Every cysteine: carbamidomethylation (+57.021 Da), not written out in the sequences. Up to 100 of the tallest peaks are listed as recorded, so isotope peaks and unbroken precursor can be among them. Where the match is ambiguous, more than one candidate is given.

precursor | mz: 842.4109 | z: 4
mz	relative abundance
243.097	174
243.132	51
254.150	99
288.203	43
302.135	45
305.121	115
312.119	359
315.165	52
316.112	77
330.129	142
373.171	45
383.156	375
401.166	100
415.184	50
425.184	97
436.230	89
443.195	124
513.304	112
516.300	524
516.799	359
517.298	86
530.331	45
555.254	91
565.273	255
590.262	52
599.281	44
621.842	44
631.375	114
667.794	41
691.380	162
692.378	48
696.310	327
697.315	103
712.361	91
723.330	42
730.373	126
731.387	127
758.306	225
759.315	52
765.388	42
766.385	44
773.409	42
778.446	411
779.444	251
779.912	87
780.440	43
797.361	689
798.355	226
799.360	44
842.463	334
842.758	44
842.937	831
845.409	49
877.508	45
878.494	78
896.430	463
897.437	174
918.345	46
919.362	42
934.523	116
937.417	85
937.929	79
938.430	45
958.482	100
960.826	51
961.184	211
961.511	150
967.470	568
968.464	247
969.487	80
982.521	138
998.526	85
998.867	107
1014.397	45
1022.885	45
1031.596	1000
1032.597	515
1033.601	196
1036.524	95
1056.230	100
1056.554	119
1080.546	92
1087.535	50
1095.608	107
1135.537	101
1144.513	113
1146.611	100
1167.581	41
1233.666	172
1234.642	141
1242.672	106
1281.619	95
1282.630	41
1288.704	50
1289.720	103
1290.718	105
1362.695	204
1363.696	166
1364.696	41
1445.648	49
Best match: EKMDLIDLEDDQIDAEVLNSLAVTMENFR (prob. 99%)
Modified residues: none | Chemical formula: C143H232N36O53S2 | Matched intensity: 25% | Bonds covered: 15 of 28 | Precursor neutral mass: 3365.614 Da
Peak labels: 315.165 [LNS internal], 316.112 [DAE internal], 415.184 [DAEV internal], 436.230 [y3], 565.273 [y4], 599.281 [b5-H2O], 696.310 [y5], 697.315 [y5 13C], 712.361 [b6-H2O], 723.330 [b12++], 730.373 [b6], 797.361 [y6], 845.409 [b7], 896.430 [y7], 897.437 [y7 13C], 937.417 [b16++], 958.482 [b8], 967.470 [y8], 1080.546 [y9], 1087.535 [b9], 1135.537 [b20-NH3++], 1167.581 [y10], 1281.619 [y11], 1282.630 [y11 13C], 1445.648 [b12]

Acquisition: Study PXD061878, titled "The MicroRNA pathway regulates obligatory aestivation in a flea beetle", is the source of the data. Origin (species): Psylliodes chrysocephalus. Sample details: material: whole body, adult females (pool of 4). Digestion enzyme: trypsin. Precursors were fragmented using HCD; instrument: Q Exactive.